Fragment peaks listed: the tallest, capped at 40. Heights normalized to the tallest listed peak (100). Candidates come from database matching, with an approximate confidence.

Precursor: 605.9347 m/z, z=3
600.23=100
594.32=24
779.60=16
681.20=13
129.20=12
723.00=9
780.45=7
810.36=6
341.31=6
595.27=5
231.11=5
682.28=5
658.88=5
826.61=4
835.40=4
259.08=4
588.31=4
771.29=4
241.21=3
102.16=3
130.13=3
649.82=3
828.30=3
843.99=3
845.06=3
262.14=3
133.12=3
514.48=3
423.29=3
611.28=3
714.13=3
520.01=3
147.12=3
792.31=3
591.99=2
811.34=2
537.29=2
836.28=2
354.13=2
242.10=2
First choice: EELKEC(+57.02)GC(+57.02)ESGFKDK - 0.99
Mods: carbamidomethylation on C6 and carbamidomethylation on C8 | Theoretical neutral mass: 1814.7815 Da | Explained intensity: 77% | Bond coverage: 10 of 14 | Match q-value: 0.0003 | Neutral mass: 1814.782 Da
Peak identities: 600.23 is precursor-18^3+, 594.32 is y5, 779.60 is y13^2+, 681.20 is y6, 129.20 is y1-18, 723.00 is y12^2+, 810.36 is y7, 595.27 is y5 13C, 231.11 is a2, 682.28 is y6 13C, 658.88 is y11^2+, 259.08 is b2, 828.30 is b7-18, 843.99 is y14^2+, 262.14 is y2, 611.28 is b5-18, 147.12 is y1, 811.34 is y7 13C, 537.29 is y4, 354.13 is b3-18

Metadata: The proteins had been digested by trypsin. Tandem mass spectra were obtained by HCD. Fragments were measured at unit resolution, so match them within 0.5 m/z.